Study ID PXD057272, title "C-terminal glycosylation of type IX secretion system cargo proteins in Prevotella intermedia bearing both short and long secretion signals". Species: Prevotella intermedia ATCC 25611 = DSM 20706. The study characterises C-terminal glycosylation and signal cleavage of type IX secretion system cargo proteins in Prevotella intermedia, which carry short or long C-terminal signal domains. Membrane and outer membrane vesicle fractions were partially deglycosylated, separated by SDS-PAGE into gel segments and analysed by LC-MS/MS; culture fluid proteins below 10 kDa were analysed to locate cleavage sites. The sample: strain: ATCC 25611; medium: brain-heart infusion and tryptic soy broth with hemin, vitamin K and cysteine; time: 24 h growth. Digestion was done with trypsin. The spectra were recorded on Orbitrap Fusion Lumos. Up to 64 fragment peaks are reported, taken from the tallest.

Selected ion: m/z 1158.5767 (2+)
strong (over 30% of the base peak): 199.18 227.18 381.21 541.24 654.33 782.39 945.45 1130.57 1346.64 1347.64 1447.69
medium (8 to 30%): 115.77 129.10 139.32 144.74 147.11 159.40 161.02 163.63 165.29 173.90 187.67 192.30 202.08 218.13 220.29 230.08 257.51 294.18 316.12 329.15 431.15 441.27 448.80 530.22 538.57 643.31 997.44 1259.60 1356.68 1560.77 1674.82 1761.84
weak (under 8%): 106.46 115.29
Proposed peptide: LIVDNSNITSEGKYGAIC(+57.02)SFK (confidence 99%)
Mods: carbamidomethylation on C18
Elemental formula: C101H162N26O34S
Calculated mass: 2315.1467 Da
Precursor mass error: -3.4 ppm
Backbone bonds with an ion: 16 of 20
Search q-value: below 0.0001
Precursor neutral mass: 2315.139 Da
Order not fixed by the main ion series: V3-D4, G12-K13, G15-A16
Peak identities: 227.18 b2; 199.18 a2; 1447.69 y13; 541.24 y4; 782.39 y7; 1130.57 y10; 1347.64 y12 13C; 945.45 y8; 1346.64 y12; 381.21 y3; 654.33 y5; 147.11 y1; 1259.60 y11; 294.18 y2; 1560.77 y14; 431.15 DNSN internal; 1674.82 y15; 202.08 NS internal; 1761.84 y16; 316.12 NSN internal; 329.15 VDN internal; 230.08 DN internal; 129.10 y1-H2O; 441.27 b4